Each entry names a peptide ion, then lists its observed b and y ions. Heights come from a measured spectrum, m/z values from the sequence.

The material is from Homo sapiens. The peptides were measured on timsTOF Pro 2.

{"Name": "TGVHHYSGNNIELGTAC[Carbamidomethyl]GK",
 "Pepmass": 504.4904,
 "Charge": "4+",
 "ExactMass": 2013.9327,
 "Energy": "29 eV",
 "MZ": [348.167,364.165,391.683,395.204,420.193,435.202,477.215,532.263,534.236,536.250,590.778,593.271,617.298,655.300,695.326,706.355,740.352,782.358,835.398,839.379,879.405,953.422,1067.465,1180.549],
 "int": [12,20,16,6,11,18,19,9,100,9,16,63,9,15,9,19,12,7,7,1,8,18,9,6],
 "assignment": ["b6^2","y3","b7^2","b4","b8^2","y4","b9^2","b5","b10^2","y5","b11^2","y6","y12^2","b12^2","b6","y7","b14^2","b7","y8","b8","y16^2","b9","b10","b11"]}

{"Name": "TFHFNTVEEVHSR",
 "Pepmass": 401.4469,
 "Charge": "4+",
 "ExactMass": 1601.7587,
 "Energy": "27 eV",
 "MZ": [200.109,262.151,386.182,399.210,498.278,533.251,627.321,647.294,748.341,756.363,855.432,956.480],
 "int": [51,19,43,44,100,57,70,25,20,99,40,24],
 "assignment": ["y3^2","y2","b3","y3","y4","b4","y5","b5","b6","y6","y7","y8"]}

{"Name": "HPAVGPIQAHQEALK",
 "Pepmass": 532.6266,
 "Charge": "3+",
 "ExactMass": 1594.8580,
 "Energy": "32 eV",
 "MZ": [260.197,331.234,400.724,405.224,460.277,462.246,504.772,559.299,567.817,568.802,596.328,633.323,645.862,668.841,672.383,681.380,725.383,725.394,729.907,796.431,800.441,871.478,924.490,1037.574,1134.627,1290.716],
 "int": [100,41,61,49,84,58,98,39,92,95,77,97,61,75,73,77,58,61,43,57,44,67,57,50,79,34],
 "assignment": ["y2","y3","b8^2","b4","y4","b5","b10^2","b6","y10^2","b11^2","y11^2","b12^2","y12^2","b13^2","b7","y13^2","b14^2","y6","y14^2","y7","b8","b9","y8","y9","y10","y12"]}

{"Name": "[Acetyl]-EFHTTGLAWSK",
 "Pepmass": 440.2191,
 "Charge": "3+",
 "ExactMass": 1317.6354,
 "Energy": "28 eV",
 "MZ": [234.145,420.224,432.235,491.261,500.764,574.298,604.345,658.283,661.367,762.414,828.389,863.462],
 "int": [91,68,77,100,72,56,30,68,68,47,32,54],
 "assignment": ["y2","y3","y8^2","y4","y9^2","y10^2","y5","b5","y6","y7","b7","y8"]}

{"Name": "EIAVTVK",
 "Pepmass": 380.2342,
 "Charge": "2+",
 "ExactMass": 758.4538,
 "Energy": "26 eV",
 "MZ": [314.171,347.229,446.297,517.334,613.356,630.419],
 "int": [60,97,59,100,70,94],
 "assignment": ["b3","y3","y4","y5","b6","y6"]}

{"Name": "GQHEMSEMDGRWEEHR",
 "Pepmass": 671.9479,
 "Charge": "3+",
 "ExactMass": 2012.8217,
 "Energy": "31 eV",
 "MZ": [323.146,452.189,485.236,583.229,608.270,716.307,781.827,799.304,846.349,851.833,914.878,920.362],
 "int": [78,79,70,75,100,59,62,41,83,78,94,80],
 "assignment": ["b3","b4","y7^2","b5","y9^2","y11^2","y12^2","b7","y13^2","b14^2","y14^2","b15^2"]}